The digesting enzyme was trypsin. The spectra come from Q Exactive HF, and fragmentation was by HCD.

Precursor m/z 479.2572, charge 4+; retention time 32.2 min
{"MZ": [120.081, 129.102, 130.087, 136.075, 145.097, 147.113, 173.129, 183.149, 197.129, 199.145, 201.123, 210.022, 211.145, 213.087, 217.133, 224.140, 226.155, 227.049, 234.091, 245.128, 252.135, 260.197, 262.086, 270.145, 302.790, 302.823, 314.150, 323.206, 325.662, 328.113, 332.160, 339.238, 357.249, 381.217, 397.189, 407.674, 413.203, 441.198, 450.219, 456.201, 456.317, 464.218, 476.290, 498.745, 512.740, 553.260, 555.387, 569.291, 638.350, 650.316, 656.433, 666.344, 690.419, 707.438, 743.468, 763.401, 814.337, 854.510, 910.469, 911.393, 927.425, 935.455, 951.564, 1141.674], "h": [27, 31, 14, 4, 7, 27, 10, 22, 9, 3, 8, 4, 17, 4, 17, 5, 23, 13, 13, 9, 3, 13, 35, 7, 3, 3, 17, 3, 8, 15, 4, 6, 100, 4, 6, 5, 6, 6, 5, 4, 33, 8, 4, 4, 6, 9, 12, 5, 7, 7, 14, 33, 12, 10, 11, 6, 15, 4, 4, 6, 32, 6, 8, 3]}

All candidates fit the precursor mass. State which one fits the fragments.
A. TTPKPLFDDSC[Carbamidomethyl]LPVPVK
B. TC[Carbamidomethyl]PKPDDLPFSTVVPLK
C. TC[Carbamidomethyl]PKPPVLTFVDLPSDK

Choice B, TC[Carbamidomethyl]PKPDDLPFSTVVPLK. b and y ions matched in the spectrum: 1 for A, 13 for B and 2 for C.

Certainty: firm
Fragment matches:
147.113,y1
260.197,y2
357.249,y3
456.317,y4
555.387,y5
656.433,y6
743.468,y7
262.086,b2
814.337,b7
407.674,b7^2+
927.425,b8
464.218,b8^2+
512.740,b9^2+
129.102,y1-18
130.087,y1-17
339.238,y3-18
234.091,a2
173.129,internal TV-28
183.149,internal LP-28
197.129,internal VP
199.145,internal VV
201.123,internal TV
211.145,internal LP
213.087,internal PD
217.133,internal PF-28
226.155,internal PK
245.128,internal PF
314.150,internal PFS-18
323.206,internal PKP
328.113,internal PDD
332.160,internal PFS
441.198,internal PDDL
553.260,internal PKPDD
666.344,internal PKPDDL
120.081,immonium F